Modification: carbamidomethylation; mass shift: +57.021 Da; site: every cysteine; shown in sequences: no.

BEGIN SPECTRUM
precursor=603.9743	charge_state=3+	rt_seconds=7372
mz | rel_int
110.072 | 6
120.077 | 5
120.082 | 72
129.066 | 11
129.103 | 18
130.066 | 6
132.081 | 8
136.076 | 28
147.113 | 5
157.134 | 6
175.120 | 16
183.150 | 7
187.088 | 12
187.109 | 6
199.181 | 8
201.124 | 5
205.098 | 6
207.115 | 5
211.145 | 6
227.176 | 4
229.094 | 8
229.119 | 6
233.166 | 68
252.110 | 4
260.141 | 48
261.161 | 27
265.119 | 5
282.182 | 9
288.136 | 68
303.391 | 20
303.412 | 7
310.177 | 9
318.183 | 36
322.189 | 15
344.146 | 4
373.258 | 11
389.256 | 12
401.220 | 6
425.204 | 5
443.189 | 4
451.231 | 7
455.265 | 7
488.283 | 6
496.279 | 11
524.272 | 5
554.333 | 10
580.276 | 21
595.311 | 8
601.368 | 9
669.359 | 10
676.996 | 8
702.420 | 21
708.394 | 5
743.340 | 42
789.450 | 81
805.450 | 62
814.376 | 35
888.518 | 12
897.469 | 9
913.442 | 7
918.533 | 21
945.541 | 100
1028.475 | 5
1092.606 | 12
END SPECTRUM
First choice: IINNVDIDVAYEEFR, probability 0.99
Elemental formula: C81H124N20O27 | Calculated monoisotopic mass: 1808.8945 Da | Error: +3.6 ppm | Share of listed intensity explained: 27% | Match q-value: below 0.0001 | Species: Drosophila melanogaster | Stretches of unproven order: none
Matched peaks: 120.082 -> F immonium, 743.340 -> y5, 814.376 -> y6, 136.076 -> Y immonium, 580.276 -> y4, 175.120 -> y1, 322.189 -> y2, 669.359 -> b6, 554.333 -> b5, 897.469 -> b8, 199.181 -> a2, 455.265 -> b4, 913.442 -> y7, 451.231 -> y3, 1028.475 -> y8, 443.189 -> int NNVD, 227.176 -> b2, 344.146 -> int DID
Likely interfering peptide: TWLPIAVDYK, charge 2, m/z 603.34; its peaks: 147.113 -> y1, 288.136 -> b2, 310.177 -> y2, 401.220 -> b3, 425.204 -> y3, 524.272 -> y4, 595.311 -> y5, 708.394 -> y6, 805.450 -> y7, 918.533 -> y8

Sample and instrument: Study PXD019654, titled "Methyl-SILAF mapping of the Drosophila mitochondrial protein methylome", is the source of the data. The sample analysed here came from Drosophila melanogaster. Digested with trypsin. The fragmentation method was HCD.